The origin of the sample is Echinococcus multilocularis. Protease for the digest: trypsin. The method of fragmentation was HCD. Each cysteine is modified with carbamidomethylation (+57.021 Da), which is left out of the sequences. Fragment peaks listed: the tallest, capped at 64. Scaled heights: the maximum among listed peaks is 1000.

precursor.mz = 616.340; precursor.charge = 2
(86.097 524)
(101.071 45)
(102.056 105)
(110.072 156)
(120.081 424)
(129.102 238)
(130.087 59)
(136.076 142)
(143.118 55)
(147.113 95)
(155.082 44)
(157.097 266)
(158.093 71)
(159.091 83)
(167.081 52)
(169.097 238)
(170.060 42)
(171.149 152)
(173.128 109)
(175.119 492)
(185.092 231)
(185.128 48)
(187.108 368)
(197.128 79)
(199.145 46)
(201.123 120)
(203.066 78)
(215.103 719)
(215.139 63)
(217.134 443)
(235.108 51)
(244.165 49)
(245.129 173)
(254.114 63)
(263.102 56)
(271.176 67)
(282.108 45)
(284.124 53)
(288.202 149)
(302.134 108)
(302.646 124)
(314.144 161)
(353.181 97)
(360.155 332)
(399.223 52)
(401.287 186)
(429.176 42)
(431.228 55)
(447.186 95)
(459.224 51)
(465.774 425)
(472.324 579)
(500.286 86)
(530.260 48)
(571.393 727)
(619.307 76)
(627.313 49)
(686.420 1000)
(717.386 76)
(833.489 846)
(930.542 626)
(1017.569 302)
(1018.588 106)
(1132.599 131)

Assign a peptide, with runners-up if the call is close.
VDSPFDVALLR
Est. probability: 0.99

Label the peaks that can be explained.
{"y6": 686.420, "y7": 833.489, "y5": 571.393, "b2": 215.103, "y8": 930.542, "y4": 472.324, "imm(L/I)": 86.097, "y1": 175.119, "internal-PF-CO": 217.134, "y8²⁺": 465.774, "imm(F)": 120.081, "a2": 187.108, "internal-PFD": 360.155, "y9": 1017.569, "internal-SP-CO": 157.097, "internal-SP": 185.092, "y3": 401.287, "internal-PF": 245.129, "y2": 288.202, "y10": 1132.599, "b3": 302.134, "internal-DSPF": 447.186, "y9-H2O²⁺": 500.286, "internal-DS": 203.066, "y1-NH3": 158.093, "y2-NH3": 271.176, "internal-FD": 263.102, "b3-H2O": 284.124, "internal-SP-H2O": 167.081, "internal-DVAL": 399.223, "internal-PFDV": 459.224, "internal-FD-CO": 235.108, "internal-PFDVA": 530.260, "internal-AL": 185.128}